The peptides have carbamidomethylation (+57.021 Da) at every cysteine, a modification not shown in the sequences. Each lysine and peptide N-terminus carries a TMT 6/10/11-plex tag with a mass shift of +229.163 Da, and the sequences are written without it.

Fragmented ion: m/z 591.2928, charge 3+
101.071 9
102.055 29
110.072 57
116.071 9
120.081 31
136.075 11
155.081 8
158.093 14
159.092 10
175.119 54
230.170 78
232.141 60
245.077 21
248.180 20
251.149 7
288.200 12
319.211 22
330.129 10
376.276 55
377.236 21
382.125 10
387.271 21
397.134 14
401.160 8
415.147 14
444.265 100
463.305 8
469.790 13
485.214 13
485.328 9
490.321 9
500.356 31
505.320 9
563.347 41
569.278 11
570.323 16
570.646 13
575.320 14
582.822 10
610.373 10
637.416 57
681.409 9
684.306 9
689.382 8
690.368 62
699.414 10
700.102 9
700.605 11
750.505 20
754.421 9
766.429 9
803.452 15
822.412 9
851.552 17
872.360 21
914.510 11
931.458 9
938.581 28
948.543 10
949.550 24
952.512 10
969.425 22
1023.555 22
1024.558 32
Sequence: FPTDLPGMDEHQR (0.99)
PTMs: only the fixed ones
Elemental formula: C74[13C]4H119N20[15N]O24S
Share of listed intensity explained: 33%
Bond coverage: 7 of 12
From protein: Potassium voltage-gated channel subfamily B member 2 (Kcnb2, Q63099)
Position in protein: 633-645
Stretches of unproven order: P2-D4, G7-M8, E10-Q12
Marked peaks:
  101.071 imm Q
  102.055 imm E
  110.072 imm H
  120.081 imm F
  158.093 y1-17
  175.119 y1
  230.170 tag ion
  377.236 b1
  485.214 y8^2+
  569.278 y4
  684.306 y5
  690.368 b4
  803.452 b5
  872.360 y7
  969.425 y8

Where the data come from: Sample source (organism): Rattus norvegicus. Conditions of this sample: material: adenohypophysis; multiplexed conditions: negative control and GnRH (gonadorelin) treated. The peptides come from proteins digested with trypsin. The instrument was Q Exactive HF, and the fragmentation method was HCD.